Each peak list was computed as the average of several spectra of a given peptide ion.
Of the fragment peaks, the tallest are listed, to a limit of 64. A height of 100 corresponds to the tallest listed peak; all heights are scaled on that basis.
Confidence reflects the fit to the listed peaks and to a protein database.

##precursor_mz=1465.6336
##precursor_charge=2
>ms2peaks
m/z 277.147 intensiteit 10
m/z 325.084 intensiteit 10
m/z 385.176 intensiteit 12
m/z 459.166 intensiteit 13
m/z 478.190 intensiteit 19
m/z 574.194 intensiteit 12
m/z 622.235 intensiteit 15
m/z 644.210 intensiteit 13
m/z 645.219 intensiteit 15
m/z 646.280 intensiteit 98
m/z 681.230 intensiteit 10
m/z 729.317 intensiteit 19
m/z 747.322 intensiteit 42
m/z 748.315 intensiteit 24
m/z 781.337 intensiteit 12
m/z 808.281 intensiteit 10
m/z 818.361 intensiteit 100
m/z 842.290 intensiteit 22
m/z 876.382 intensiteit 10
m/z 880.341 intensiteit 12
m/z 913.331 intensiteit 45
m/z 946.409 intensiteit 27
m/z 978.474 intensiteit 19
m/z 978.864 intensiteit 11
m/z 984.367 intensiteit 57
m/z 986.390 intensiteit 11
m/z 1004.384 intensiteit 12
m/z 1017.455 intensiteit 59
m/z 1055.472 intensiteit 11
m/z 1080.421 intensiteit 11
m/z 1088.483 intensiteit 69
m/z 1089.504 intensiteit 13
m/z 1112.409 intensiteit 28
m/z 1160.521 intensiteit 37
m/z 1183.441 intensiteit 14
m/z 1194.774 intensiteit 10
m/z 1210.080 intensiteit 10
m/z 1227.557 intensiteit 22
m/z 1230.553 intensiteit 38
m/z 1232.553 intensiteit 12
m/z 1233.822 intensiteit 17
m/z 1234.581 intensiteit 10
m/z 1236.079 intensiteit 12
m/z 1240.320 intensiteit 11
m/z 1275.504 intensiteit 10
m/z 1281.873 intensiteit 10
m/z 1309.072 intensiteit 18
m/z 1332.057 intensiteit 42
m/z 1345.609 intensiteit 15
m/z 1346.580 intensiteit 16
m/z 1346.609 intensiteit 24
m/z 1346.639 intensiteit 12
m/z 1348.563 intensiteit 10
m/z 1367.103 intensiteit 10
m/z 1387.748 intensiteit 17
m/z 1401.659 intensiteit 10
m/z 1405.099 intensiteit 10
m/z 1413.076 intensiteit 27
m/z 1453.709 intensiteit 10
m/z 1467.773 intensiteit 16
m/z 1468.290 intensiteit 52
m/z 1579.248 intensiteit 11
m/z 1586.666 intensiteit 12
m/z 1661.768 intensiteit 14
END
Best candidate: FSDQPATAGAAAAADPFASAGAAADDDDLYS (fairly high)
Elemental formula: C125H180N32O50; Calculated mass: 2929.2526 Da; Order not shown by the fragments: F1-Q4, P5-A6, G9-A10, P16-S19, G21-A22, D25-S31
Fragment matches: 277.147: LY internal; 459.166: DDDL internal; 478.190: b4; 646.280: b6; 729.317: b7-H2O; 747.322: b7; 748.315: b7 M+1; 818.361: b8; 842.290: y7; 913.331: y8; 946.409: b10; 984.367: y9; 1017.455: b11; 1088.483: b12; 1089.504: b12 M+1; 1112.409: y11; 1183.441: y12; 1230.553: b14; 1345.609: b15

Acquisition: Source organism: Zea mays. How were the ions fragmented? By CID.